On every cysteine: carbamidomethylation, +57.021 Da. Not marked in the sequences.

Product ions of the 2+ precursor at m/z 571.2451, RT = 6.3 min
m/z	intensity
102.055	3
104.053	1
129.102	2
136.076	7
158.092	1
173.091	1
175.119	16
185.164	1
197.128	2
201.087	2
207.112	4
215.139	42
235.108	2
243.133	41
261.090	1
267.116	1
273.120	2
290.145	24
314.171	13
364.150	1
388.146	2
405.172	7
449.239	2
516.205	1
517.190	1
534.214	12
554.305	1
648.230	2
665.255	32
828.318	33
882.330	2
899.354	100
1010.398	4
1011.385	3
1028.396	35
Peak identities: y7 (899.354), a2 (215.139), b2 (243.133), y8 (1028.396), y6 (828.318), y5 (665.255), y2 (290.145), y1 (175.119), b3 (314.171), y4 (534.214), imm(Y) (136.076), y3 (405.172), int(AY-CO) (207.112), imm(E) (102.055), int(AY) (235.108), y5-NH3 (648.230), int(EA) (201.087), y3-NH3 (388.146), y7-NH3 (882.330), y2-NH3 (273.120), int(ME) (261.090), int(EAY) (364.150), y1-NH3 (158.092), y4-NH3 (517.190), imm(M) (104.053), y4-H2O (516.205), int(EA-CO) (173.091)
ID: IEAYMEDDR
Est. probability: 99%
Mass error: -0.1 ppm; Share of listed intensity explained: 96%; Cleavages seen: 8 of 8; Neutral mass: 1140.476 Da

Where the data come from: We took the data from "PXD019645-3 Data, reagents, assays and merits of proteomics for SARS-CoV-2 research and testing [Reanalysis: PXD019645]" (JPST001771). Sample details: material: cells. Digestion enzyme: trypsin. The instrument used was Orbitrap Fusion Lumos.